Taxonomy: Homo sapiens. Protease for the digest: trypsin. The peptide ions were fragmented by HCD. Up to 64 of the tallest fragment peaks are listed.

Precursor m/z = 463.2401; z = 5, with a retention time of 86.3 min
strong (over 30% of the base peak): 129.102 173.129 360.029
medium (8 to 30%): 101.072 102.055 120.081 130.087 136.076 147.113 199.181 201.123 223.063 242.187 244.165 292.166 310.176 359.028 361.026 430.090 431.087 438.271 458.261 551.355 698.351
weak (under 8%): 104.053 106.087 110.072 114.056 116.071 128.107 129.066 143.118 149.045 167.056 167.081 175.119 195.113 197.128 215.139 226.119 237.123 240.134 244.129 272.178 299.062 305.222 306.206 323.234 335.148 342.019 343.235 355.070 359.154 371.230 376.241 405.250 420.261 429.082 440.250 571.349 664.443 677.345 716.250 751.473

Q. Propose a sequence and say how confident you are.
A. SLKELQEMDKDDESLIKYK, probability 0.99

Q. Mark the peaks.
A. 101.07 = immonium Q | 102.06 = immonium E | 104.05 = immonium M | 129.10 = y1-H2O | 130.09 = y1-NH3 | 136.08 = immonium Y | 147.11 = y1 | 173.13 = a2 | 201.12 = b2 | 292.17 = y2-H2O | 310.18 = y2 | 359.15 = internal DKD | 371.23 = internal LKE | 376.24 = y6^2 | 405.25 = internal IKY | 420.26 = y3-H2O | 438.27 = y3 | 440.25 = b4-H2O | 458.26 = b4 | 551.36 = y4 | 571.35 = b5 | 664.44 = y5 | 677.35 = y11^2 | 751.47 = y6

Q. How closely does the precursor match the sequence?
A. Compared with the calculated m/z (463.2396), the error amounts to +1.0 ppm.